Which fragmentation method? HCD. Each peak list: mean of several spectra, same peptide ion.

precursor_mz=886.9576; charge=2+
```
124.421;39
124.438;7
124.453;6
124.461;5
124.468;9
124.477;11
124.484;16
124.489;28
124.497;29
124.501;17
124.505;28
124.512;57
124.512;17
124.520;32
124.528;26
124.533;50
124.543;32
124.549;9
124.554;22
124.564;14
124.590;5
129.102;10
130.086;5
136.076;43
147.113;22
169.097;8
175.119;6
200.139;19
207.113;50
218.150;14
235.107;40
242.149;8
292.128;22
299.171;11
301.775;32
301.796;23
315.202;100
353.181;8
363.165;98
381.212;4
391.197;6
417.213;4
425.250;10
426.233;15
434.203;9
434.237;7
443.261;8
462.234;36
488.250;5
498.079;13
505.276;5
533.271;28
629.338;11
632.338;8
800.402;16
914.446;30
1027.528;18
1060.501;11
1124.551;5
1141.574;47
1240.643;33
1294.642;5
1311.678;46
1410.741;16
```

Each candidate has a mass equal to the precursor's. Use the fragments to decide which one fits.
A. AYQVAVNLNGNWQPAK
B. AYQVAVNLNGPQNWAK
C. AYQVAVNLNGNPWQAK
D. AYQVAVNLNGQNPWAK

Candidate A.

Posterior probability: 99%
Matched peaks: 129.102 y1-H2O | 130.086 y1-NH3 | 136.076 Imm-Y | 147.113 y1 | 169.097 internal PA | 200.139 y2-H2O | 207.113 a2 | 218.150 y2 | 235.107 b2 | 292.128 internal YQ | 299.171 internal QVA | 315.202 y3 | 363.165 b3 | 391.197 internal YQV | 425.250 y4-H2O | 426.233 y4-NH3 | 434.237 a4 | 443.261 y4 | 462.234 b4 | 505.276 a5 | 533.271 b5 | 629.338 y5 | 632.338 b6 | 800.402 y7 | 914.446 y8 | 1027.528 y9 | 1124.551 y10-NH3 | 1141.574 y10 | 1240.643 y11 | 1294.642 y12-NH3 | 1311.678 y12 | 1410.741 y13